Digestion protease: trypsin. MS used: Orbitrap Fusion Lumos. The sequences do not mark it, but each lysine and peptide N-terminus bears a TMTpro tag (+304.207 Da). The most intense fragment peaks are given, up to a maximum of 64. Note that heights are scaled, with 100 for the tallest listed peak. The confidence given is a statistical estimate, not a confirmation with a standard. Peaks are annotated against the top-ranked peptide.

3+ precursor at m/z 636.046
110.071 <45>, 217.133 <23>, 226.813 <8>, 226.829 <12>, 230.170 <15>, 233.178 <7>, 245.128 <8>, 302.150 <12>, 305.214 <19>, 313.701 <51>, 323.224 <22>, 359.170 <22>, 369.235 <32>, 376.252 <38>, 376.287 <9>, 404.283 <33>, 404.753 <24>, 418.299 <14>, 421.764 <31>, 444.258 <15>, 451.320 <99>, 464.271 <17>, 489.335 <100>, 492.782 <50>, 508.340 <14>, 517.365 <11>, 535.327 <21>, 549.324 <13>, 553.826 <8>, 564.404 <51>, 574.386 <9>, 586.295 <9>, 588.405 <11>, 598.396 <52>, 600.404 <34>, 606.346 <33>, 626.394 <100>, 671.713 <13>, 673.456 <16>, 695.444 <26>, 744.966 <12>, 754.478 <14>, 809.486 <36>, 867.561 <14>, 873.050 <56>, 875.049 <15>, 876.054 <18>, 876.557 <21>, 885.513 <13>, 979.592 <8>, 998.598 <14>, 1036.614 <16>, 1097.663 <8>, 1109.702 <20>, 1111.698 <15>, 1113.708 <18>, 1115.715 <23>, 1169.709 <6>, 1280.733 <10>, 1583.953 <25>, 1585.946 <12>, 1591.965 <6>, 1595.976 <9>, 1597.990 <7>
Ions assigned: 451.320 y1 +K; 564.404 y2 +I; 695.444 y3 +M; 809.486 y4 +N; 979.592 y6 +GI; 1036.614 y7 +G; 1280.733 y9 +PF; 376.252 b1 +A; 489.335 b2 +L; 626.394 b3 +H; 313.701 b3^2+; 464.271 b6^2+ +PFG; 492.782 b7^2+ +G; 549.324 b8^2+ +I; 606.346 b9^2+ +N; 598.396 a3; 217.133 int(PF-CO); 245.128 int(PF); 302.150 int(PFG); 359.170 int(PFGG); 586.295 int(PFGGIN); 110.071 imm. H; 305.214 cleaved tag
Suggested sequence: ALHPFGGINMIK
Confidence: 0.99
PTMs: only the fixed ones
Chemical formula: C76[13C]14H146N18[15N]4O20S
Matched intensity: 55%
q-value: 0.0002
Neutral mass: 1905.116 Da
Order not fixed by the main ion series: P4-F5